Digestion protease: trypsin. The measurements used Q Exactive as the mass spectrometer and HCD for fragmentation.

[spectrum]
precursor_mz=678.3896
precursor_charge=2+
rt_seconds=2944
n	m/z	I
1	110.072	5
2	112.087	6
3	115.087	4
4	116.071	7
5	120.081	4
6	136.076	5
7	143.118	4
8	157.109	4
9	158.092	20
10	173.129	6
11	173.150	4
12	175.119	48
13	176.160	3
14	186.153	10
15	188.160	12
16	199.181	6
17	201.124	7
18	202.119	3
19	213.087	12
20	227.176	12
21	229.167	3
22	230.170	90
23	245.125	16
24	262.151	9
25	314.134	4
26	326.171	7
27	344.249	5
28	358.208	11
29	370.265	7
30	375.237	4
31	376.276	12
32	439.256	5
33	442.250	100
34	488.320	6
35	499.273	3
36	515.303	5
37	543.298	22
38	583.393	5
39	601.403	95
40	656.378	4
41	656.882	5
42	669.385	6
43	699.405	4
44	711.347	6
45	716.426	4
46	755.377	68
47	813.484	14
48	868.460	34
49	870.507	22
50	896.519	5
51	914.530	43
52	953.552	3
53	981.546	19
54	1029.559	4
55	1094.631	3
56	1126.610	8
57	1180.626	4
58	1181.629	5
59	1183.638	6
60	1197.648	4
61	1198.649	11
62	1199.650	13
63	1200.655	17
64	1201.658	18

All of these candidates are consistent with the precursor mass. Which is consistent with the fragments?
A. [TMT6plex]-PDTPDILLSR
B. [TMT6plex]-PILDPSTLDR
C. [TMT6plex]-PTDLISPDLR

A, i.e. [TMT6plex]-PDTPDILLSR. Matching the b and y ions to the spectrum gives 15 for A, 3 for B and 6 for C.

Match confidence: 99%
Peak labels: 175.119 y1, 262.151 y2, 375.237 y3, 488.320 y4, 601.403 y5, 716.426 y6, 813.484 y7, 914.530 y8, 1029.559 y9, 442.250 b2, 543.298 b3, 755.377 b5, 868.460 b6, 981.546 b7, 1094.631 b8, 157.109 y1-H2O, 158.092 y1-NH3, 245.125 y2-NH3, 358.208 y3-NH3, 583.393 y5-H2O, 699.405 y6-NH3, 896.519 y8-H2O, 515.303 a3, 953.552 a7, 669.385 parent-H2O^2, 173.129 int LS-CO, 199.181 int IL-CO, 201.124 int LS, 213.087 int PD, 227.176 int IL, 314.134 int DTP, 326.171 int PDI, 439.256 int PDIL, 112.087 Imm-R-NH3, 230.170 intact tag